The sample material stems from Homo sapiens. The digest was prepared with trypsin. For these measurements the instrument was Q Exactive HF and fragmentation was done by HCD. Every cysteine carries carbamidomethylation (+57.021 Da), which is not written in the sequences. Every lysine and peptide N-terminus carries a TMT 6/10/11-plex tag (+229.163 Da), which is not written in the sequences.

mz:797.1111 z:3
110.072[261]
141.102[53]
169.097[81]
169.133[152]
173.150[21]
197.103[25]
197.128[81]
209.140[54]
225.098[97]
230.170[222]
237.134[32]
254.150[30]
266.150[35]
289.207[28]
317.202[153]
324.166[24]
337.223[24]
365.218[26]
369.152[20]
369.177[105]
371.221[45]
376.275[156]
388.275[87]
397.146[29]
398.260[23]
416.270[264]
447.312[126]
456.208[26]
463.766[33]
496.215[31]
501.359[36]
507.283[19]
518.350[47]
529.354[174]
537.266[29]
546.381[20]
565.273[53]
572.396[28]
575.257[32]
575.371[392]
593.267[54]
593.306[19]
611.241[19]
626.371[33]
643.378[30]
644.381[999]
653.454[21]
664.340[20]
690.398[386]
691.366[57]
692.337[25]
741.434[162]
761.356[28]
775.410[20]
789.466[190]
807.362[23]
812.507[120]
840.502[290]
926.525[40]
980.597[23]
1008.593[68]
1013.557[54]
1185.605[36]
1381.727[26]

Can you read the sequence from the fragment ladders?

Neutral mass 2388.311 Da (precursor m/z 797.1111, 3+).

y fragments, read from the C-terminus, starting with one water and one proton (19.018):
y1 376.275: +357.257 = K(+229.16)
y2 447.312: +71.037 = A
y3 518.350: +71.038 = A
y4 575.371: +57.021 = G
y5 690.398: +115.027 = D
y6 789.466: +99.068 = V
y7 926.525: +137.059 = H
y8 1013.557: +87.032 = S
y10 1185.605: +172.048 = a gap that fits D + G (order open)
y12 1381.727: +196.122 = a gap that fits P + V (order open)
Between the last y ion and the whole peptide (MH+): 1007.59 = a gap of unknown composition

b series, N-terminal residue first, counted from a proton (1.007):
b1 317.202: +316.195 = S with the terminal +229.16
b2 416.270: +99.068 = V
b3 529.354: +113.084 = L/I
b4 644.381: +115.027 = D
b5 741.434: +97.053 = P
b6 840.502: +99.068 = V
b8 1008.593: +168.091 = a gap that fits A + P (order open)

The steps fix SVLDPV{168.091}{196.122}{172.048}SHVDGAAK, where a mass stands for residues that they leave open. L = Leu or Ile.

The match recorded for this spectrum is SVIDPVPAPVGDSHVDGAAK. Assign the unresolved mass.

168.091 = PA (calculated 168.090)
196.122 = PV (calculated 196.121)
172.048 = GD (calculated 172.048)
Total: 2388.305 Da calculated, 2388.311 Da from the precursor.

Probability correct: 0.99
Peak identities:
376.275  y1
447.312  y2
518.350  y3
575.371  y4
690.398  y5
789.466  y6
926.525  y7
463.766  y7(2+)
1013.557  y8
507.283  y8(2+)
1185.605  y10
593.306  y10(2+)
1381.727  y12
691.366  y12(2+)
775.410  y14(2+)
317.202  b1
416.270  b2
529.354  b3
644.381  b4
741.434  b5
840.502  b6
1008.593  b8
398.260  b2-H2O
626.371  b4-H2O
289.207  a1
388.275  a2
501.359  a3
812.507  a6
980.597  a8
141.102  int PA-CO
169.097  int PA
169.133  int PV-CO
197.103  int SH-CO
197.128  int PV
209.140  int HV-CO
225.098  int SH
237.134  int HV
254.150  int PVG
266.150  int PAP
324.166  int SHV
365.218  int PVPA
369.177  int PVGD
397.146  int GDSH
456.208  int PVGDS
537.266  int PAPVGD
593.267  int PVGDSH
110.072  imm(H)
230.170  cleaved tag